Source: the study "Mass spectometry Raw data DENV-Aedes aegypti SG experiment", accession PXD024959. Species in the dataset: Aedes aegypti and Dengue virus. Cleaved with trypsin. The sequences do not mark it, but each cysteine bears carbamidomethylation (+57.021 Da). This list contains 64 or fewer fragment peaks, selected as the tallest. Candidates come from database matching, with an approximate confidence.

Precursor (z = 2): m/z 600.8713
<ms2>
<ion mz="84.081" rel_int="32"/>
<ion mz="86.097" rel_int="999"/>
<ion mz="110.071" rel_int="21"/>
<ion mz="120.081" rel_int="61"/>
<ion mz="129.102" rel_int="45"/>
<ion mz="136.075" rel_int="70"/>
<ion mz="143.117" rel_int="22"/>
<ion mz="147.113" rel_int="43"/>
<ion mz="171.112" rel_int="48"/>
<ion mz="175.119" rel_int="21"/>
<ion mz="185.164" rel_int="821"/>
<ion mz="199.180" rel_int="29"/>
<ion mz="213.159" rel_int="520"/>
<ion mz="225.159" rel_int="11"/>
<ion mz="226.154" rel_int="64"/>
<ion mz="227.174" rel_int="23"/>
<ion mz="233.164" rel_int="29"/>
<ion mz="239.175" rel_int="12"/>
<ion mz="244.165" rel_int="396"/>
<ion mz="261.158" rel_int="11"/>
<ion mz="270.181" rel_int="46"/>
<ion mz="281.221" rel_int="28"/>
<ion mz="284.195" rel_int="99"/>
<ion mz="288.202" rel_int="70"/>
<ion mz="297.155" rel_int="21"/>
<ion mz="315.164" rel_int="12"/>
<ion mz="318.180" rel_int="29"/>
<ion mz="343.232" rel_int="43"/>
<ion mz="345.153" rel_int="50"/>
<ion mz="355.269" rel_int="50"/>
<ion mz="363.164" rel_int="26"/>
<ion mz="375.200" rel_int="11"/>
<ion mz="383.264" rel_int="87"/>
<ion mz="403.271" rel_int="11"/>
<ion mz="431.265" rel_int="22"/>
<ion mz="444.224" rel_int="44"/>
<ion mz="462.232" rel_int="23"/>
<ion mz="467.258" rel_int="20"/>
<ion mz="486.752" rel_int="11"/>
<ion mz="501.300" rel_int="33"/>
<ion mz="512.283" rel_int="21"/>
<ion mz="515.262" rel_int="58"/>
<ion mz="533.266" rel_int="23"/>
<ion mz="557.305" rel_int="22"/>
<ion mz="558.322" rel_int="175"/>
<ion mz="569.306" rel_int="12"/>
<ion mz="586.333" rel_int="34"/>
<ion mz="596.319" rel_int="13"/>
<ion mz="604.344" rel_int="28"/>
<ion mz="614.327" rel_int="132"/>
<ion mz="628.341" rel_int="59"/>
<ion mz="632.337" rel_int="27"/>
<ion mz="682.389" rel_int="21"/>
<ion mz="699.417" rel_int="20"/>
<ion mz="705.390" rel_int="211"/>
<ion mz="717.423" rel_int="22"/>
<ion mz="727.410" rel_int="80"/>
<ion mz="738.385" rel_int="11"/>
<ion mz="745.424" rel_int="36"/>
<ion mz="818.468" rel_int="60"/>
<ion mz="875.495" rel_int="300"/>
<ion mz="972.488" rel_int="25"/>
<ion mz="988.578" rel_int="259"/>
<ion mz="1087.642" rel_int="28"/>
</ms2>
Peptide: IVIGLFGGTVPK
Estimated probability: 99%
Mods: none; Molecular formula: C58H97N13O14; Calculated monoisotopic mass: 1199.7278 Da; Precursor error: +0.2 ppm; Explained intensity: 81%; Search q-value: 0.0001; From protein: Peptidyl-prolyl cis-trans isomerase (AaeL_AAEL013279, Q16JN0); Residues: 40-51; Precursor neutral mass: 1199.728 Da; Order not shown by the fragments: G8-T9
Peak labels: 84.081 = immonium K-NH3, 86.097 = immonium L/I, 120.081 = immonium F, 129.102 = y1-H2O+, 143.117 = int IG-CO, 147.113 = y1+, 171.112 = int IG, 185.164 = a2+, 213.159 = b2+, 226.154 = y2-H2O+, 233.164 = int LF-CO, 244.165 = y2+, 261.158 = int LF, 270.181 = int VIG, 284.195 = int IGL, 315.164 = int GGTV, 318.180 = int GLF, 343.232 = y3+, 355.269 = a4+, 363.164 = int FGGT, 375.200 = int GLFG, 383.264 = b4+, 431.265 = int IGLF, 501.300 = y5+, 558.322 = y6+, 705.390 = y7+, 818.468 = y8+, 875.495 = y9+, 988.578 = y10+, 1087.642 = y11+